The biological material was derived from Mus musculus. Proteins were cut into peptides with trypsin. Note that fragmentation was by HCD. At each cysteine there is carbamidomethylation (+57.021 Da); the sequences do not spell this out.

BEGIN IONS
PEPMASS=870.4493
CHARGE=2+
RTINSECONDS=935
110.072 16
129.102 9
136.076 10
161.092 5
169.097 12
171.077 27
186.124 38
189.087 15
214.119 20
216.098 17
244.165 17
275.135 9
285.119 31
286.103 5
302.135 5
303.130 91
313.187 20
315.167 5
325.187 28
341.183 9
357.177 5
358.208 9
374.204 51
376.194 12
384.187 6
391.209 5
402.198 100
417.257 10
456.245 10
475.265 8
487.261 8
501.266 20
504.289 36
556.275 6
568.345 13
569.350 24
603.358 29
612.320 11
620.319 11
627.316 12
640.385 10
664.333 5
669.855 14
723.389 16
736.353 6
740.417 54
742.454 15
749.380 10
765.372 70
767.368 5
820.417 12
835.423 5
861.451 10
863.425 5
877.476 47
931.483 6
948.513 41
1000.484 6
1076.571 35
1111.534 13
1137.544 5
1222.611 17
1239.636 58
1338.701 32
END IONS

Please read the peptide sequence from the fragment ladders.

Neutral mass 1738.884 Da (precursor m/z 870.4493, 2+).

The y series goes from the C-terminus, and its starting value is water plus a proton (19.018):
y 417.257: +398.239 = an unassigned stretch
y 504.289: +87.032 = S
y 603.358: +99.069 = V
y 740.417: +137.059 = H
y 877.476: +137.059 = H
y 948.513: +71.037 = A
y 1076.571: +128.058 = Q
y 1239.636: +163.065 = Y
y 1338.701: +99.065 = V
Going from the last y ion to the whole peptide (MH+): 401.19 = an unassigned stretch

From a start of one proton (1.007), the b ions read from the N-terminal end:
b2 189.087: +188.080 = a gap consistent with G + M, or S + T
b3 303.130: +114.043 = N
b4 402.198: +99.068 = V
b5 501.266: +99.068 = V
b6 664.333: +163.067 = Y
b8 863.425: +199.092 = a gap consistent with A + Q
b9 1000.484: +137.059 = H
b10 1137.544: +137.060 = H

From these steps alone: [gap 188.080]NVVYQAHHVS[gap 398.239].

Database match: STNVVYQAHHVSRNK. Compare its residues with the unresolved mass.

Gap 188.080 -> ST (188.080)
Gap 398.239 -> RNK (398.239)
Total: 1738.886 Da calculated, 1738.884 Da from the precursor.

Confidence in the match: 99%
Fragment ions: 417.257 = y3 +RNK, 504.289 = y4 +S, 603.358 = y5 +V, 740.417 = y6 +H, 877.476 = y7 +H, 948.513 = y8 +A, 1076.571 = y9 +Q, 1239.636 = y10 +Y, 620.319 = y10(2+), 1338.701 = y11 +V, 669.855 = y11(2+), 189.087 = b2 +ST, 303.130 = b3 +N, 402.198 = b4 +V, 501.266 = b5 +V, 664.333 = b6 +Y, 863.425 = b8 +QA, 1000.484 = b9 +H, 1137.544 = b10 +H, 129.102 = y1-H2O, 487.261 = y4-NH3, 723.389 = y6-NH3, 931.483 = y8-NH3, 1222.611 = y10-NH3, 171.077 = b2-H2O, 285.119 = b3-H2O, 286.103 = b3-NH3, 384.187 = b4-H2O, 161.092 = a2, 275.135 = a3, 374.204 = a4, 861.451 = p-H2O(2+), 186.124 = int NV-CO, 214.119 = int NV, 216.098 = int TN, 313.187 = int NVV, 315.167 = int TNV, 110.072 = imm(H), 136.076 = imm(Y)